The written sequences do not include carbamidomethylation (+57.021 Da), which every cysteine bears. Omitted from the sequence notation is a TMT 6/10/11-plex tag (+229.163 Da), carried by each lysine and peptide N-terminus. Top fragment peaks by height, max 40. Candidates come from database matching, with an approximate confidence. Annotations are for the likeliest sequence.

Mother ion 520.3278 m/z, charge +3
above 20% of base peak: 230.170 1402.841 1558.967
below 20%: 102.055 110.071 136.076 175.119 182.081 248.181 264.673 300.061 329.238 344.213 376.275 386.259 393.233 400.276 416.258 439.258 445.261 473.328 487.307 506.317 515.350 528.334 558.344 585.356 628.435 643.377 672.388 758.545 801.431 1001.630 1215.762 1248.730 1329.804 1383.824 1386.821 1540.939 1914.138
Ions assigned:
y1 +R	175.119
y4 +IIK	758.545
y6 +NE	1001.630
y8 +TI	1215.762
b1 +N	344.213
b2 +T	445.261
b3 +I	558.344
b4 +N	672.388
b5 +E	801.431
y2-NH3	515.350
y3-NH3	628.435
parent	1558.967
imm(E)	102.055
whole tag	230.170
First choice: NTINEIIKR [secure, 99%]
Molecular formula: C63[13C]8H125N17[15N]2O19; Precursor mass error: +0.5 ppm; Share of listed intensity explained: 56%; Bond coverage: 6 of 8; Protein: Lysophosphatidylcholine acyltransferase 2 (LPCAT2, Q7L5N7)

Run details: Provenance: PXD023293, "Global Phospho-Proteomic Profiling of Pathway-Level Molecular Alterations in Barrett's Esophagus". Source organism: Homo sapiens. The sample: material: esophageal biopsy; multiplexed: Barrett's esophagus, paired adjacent normal and non-Barrett's control biopsies. Digestion protease: trypsin. The instrument in this experiment was Q Exactive HF-X. Multiply charged fragments may be listed at their singly charged m/z, since the data were charge-deconvoluted.